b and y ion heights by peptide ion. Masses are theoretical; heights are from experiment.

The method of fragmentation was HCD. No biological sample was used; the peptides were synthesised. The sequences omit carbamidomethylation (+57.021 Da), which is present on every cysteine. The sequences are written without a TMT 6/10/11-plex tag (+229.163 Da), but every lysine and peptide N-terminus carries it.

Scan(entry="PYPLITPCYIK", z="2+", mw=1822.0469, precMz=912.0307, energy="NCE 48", peaks=[(327.223, 14, "b1"), (376.276, 59, "y1"), (489.360, 21, "y2"), (490.286, 100, "b2"), (587.339, 14, "b3"), (652.423, 10, "y3"), (700.423, 36, "b4"), (812.454, 7, "y4"), (813.507, 8, "b5"), (909.507, 12, "y5"), (914.555, 2, "b6"), (1010.554, 2, "y6")])

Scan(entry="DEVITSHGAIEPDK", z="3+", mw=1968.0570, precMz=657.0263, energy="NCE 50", peaks=[(345.197, 40, "b1"), (376.276, 47, "y1"), (474.240, 100, "b2"), (491.303, 8, "y2"), (506.269, 1, "b7(2+)"), (534.780, 4, "b8(2+)"), (573.308, 78, "b3"), (588.355, 17, "y3"), (686.392, 25, "b4"), (717.398, 2, "y4"), (787.440, 11, "b5"), (874.472, 8, "b6")])

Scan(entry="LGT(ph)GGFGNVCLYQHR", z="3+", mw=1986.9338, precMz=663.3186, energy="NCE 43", peaks=[(175.119, 100, "y1"), (302.154, 3, "y4(2+)"), (312.178, 37, "y2"), (343.254, 45, "b1"), (400.276, 26, "b2"), (438.711, 6, "y6(2+)"), (440.236, 33, "y3"), (581.290, 2, "b3"), (603.300, 74, "y4"), (638.311, 6, "b4"), (695.333, 46, "b5"), (716.384, 59, "y5"), (842.401, 8, "b6"), (876.414, 67, "y6"), (899.423, 5, "b7"), (975.483, 9, "y7"), (1013.465, 9, "b8"), (1089.526, 4, "y8"), (1146.547, 5, "y9")])

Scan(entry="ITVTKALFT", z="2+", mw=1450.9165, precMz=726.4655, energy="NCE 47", peaks=[(120.066, 1, "y1"), (267.134, 3, "y2"), (343.254, 91, "b1"), (444.302, 100, "b2"), (501.342, 41, "b5(2+)"), (536.860, 23, "b6(2+)"), (543.370, 49, "b3"), (593.402, 7, "b7(2+)"), (644.418, 35, "b4"), (808.513, 7, "y5"), (909.561, 5, "y6"), (1001.676, 4, "b5"), (1008.629, 2, "y7"), (1109.677, 3, "y8")])